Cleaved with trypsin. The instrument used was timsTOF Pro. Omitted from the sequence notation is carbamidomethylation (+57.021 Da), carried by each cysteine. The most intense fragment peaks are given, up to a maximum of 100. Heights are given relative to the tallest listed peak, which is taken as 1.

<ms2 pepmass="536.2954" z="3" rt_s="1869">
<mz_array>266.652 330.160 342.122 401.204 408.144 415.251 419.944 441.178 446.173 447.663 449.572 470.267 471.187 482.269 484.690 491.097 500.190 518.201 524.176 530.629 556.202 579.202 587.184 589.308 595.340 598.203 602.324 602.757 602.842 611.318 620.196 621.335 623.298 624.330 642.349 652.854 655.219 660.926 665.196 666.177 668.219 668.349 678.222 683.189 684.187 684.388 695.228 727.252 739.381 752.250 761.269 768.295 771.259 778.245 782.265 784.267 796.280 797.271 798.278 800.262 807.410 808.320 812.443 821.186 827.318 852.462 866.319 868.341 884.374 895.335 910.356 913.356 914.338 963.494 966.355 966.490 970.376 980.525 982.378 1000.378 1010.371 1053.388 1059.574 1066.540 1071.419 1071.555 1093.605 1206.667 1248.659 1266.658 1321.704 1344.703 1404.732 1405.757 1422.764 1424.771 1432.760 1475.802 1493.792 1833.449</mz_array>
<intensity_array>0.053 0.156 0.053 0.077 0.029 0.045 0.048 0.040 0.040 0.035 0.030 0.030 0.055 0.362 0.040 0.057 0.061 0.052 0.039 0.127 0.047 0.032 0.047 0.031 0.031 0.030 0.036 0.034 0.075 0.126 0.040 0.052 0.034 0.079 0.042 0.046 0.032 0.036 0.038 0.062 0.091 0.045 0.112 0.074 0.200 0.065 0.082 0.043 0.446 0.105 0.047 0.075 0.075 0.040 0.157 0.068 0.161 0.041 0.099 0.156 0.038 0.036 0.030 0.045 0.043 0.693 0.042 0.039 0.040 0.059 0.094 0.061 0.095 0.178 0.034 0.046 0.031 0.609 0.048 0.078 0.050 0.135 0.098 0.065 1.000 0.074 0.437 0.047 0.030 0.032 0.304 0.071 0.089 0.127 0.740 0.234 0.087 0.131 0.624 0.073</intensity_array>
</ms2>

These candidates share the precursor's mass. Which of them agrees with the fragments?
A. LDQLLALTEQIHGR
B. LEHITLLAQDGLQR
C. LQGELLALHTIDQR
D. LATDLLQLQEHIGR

Result: D, LATDLLQLQEHIGR. Matched b and y ions stand at 4 for A, 3 for B, 4 for C and 10 for D.

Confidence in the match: very high
Labelled peaks: 401.204 -> b4, 530.629 -> precursor-NH3+++, 595.340 -> y10-NH3++, 611.318 -> y5, 652.854 -> y11-NH3++, 739.381 -> y6, 852.462 -> y7, 963.494 -> y8-NH3, 980.525 -> y8, 1093.605 -> y9, 1206.667 -> y10, 1321.704 -> y11, 1404.732 -> y12-H2O, 1405.757 -> y12-NH3, 1422.764 -> y12, 1432.760 -> b13, 1475.802 -> y13-H2O, 1493.792 -> y13